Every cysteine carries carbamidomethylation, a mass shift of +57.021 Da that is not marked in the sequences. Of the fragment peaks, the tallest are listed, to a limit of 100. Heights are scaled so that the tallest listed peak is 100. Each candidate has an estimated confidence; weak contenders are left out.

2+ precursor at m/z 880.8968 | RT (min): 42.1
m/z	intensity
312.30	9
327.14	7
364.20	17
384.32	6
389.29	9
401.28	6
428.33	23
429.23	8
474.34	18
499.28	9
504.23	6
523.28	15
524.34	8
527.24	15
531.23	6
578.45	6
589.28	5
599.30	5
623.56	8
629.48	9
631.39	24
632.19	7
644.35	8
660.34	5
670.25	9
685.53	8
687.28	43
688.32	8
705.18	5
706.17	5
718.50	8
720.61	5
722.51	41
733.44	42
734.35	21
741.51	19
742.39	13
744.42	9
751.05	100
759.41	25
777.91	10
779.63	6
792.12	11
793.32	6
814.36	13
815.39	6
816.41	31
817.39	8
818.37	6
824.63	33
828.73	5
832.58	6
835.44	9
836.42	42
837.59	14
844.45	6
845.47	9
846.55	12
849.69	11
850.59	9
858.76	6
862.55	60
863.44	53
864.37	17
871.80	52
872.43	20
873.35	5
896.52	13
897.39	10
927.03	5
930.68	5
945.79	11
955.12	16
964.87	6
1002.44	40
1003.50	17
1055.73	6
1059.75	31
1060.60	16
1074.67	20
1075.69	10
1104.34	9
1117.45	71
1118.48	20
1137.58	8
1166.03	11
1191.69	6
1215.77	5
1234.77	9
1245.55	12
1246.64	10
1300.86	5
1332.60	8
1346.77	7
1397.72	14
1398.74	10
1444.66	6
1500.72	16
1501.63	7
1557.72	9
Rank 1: IFGPTKDWECYCGK, probability 0.99
Theoretical neutral mass: 1759.7698 Da
Explained intensity: 44%
Bond coverage: 11 of 13
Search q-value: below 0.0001
Measured neutral mass: 1759.779 Da
Annotated peaks: [(364.20, "y3"), (527.24, "y4"), (687.28, "y5"), (816.41, "y6"), (1002.44, "y7"), (1117.45, "y8"), (1245.55, "y9"), (722.51, "y11^2"), (1500.72, "y12"), (751.05, "y12^2"), (824.63, "y13^2"), (644.35, "b6"), (759.41, "b7"), (1074.67, "b9"), (1397.72, "b11"), (1557.72, "b12"), (670.25, "y5-NH3"), (741.51, "b7-H2O"), (871.80, "prec-H2O^2"), (688.32, "y5 M+1"), (817.39, "y6 M+1"), (1003.50, "y7 M+1"), (1075.69, "b9 M+1"), (1118.48, "y8 M+1"), (1246.64, "y9 M+1"), (1398.74, "b11 M+1"), (1501.63, "y12 M+1")]

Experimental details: Source species: Cutibacterium granulosum DSM 20700. Enzymatic digestion was performed using trypsin. Instrument and fragmentation method: Orbitrap Fusion Lumos, CID. Fragment tolerance: 0.5 m/z.